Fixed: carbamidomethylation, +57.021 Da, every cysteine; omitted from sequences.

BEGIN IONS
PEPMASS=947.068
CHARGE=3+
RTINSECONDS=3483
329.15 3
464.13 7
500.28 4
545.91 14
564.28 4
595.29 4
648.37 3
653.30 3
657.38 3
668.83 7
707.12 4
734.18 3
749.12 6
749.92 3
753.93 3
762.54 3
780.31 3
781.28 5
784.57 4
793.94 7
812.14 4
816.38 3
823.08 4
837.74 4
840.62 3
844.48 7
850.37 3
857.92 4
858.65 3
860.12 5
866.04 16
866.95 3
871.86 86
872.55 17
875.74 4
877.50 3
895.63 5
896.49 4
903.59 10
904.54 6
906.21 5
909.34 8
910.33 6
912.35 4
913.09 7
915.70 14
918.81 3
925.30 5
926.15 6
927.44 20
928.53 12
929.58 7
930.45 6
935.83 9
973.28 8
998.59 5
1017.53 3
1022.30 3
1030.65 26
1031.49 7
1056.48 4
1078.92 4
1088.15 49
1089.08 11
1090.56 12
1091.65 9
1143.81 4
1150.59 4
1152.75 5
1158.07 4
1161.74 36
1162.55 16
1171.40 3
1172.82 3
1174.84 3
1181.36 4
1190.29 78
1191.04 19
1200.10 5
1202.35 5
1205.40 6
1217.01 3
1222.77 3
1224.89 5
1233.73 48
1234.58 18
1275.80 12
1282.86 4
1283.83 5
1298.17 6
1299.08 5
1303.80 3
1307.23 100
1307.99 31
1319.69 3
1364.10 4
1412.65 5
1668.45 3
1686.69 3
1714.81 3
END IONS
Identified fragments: 564.28 y(6) | 927.44 y(9) | 1090.56 y(10) | 545.91 y(10)^2 | 668.83 y(12)^2 | 784.57 y(14)^2 | 1714.81 y(15) | 857.92 y(15)^2 | 915.70 y(16)^2 | 1030.65 y(18)^2 | 1088.15 y(19)^2 | 1161.74 y(20)^2 | 1190.29 y(21)^2 | 1233.73 y(22)^2 | 1307.23 y(23)^2 | 871.86 y(23)^3 | 780.31 b(7) | 903.59 y(24)-H2O^3 | 500.28 b(5)-H2O | 877.50 b(8)-H2O | 928.53 y(9) isotope | 1091.65 y(10) isotope
Peptide call: LLFSGFDDDDM[+15.9949]ACFVYPEHSSDAGK
Assignment confidence: 99%
Explained intensity: 55% | Backbone bonds with an ion: 13 of 24 | Protein match: Translation elongation factor KOW-like domain-containing protein (Tb03.30P12.340, Q57ZD8) | Species: Trypanosoma brucei | Residues whose order the peaks leave open: A12-C13, F14-V15, P17-H19, S20-K25

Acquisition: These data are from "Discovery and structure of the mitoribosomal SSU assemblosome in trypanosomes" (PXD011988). Derived from Trypanosoma brucei brucei TREU927. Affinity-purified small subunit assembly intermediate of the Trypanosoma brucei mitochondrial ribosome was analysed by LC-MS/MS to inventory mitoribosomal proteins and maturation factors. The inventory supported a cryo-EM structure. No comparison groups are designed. Experimental condition: strain: TREU927; material: affinity-purified mitoribosomal small subunit assembly intermediate. Digestion enzyme: trypsin. The experiment used LTQ Orbitrap Elite as its mass spectrometer. Expect fragment mass errors of up to 0.5 m/z.